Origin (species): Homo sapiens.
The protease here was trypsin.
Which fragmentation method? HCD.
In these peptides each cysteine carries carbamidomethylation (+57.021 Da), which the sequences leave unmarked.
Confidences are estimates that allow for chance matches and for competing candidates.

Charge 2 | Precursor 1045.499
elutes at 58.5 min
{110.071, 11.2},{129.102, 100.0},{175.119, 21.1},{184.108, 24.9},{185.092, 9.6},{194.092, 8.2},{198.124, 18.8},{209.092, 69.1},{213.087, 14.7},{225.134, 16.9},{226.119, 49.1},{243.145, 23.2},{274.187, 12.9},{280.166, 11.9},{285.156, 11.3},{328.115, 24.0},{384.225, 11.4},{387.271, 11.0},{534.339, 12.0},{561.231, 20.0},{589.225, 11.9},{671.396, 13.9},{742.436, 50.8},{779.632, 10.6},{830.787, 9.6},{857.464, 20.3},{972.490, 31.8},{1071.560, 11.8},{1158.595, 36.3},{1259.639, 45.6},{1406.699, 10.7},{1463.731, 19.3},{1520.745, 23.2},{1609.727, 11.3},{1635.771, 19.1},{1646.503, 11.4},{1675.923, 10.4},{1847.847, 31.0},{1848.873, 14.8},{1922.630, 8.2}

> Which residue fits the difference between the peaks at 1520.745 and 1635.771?
Gap: 115.026 | Match: asparagine (N) with deamidation | Residue mass: 115.027

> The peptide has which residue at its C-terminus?
It is arginine (R).

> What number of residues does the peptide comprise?
Length: 19 residues.

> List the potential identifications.
NKPDN[+0.9840]GGFTSVDDAHFLVR
Estimated confidence: 95%

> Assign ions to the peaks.
y1: 175.119
y2: 274.187
y3: 387.271
y4: 534.339
y5: 671.396
y6: 742.436
y7: 857.464
y8: 972.490
y9: 1071.560
y10: 1158.595
y11: 1259.639
y12: 1406.699
y13: 1463.731
y14: 1520.745
y15: 1635.771
y17: 1847.847
b2: 243.145
b2-H2O: 225.134
b2-NH3: 226.119
internal PD-CO: 185.092
internal PD: 213.087
internal PDN[+0.9840]: 328.115
internal PDN[+0.9840]GGF: 589.225
Imm-H: 110.071

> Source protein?
Histidine ammonia-lyase (HAL, P42357), residues 38 to 56.

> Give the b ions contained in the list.
b2.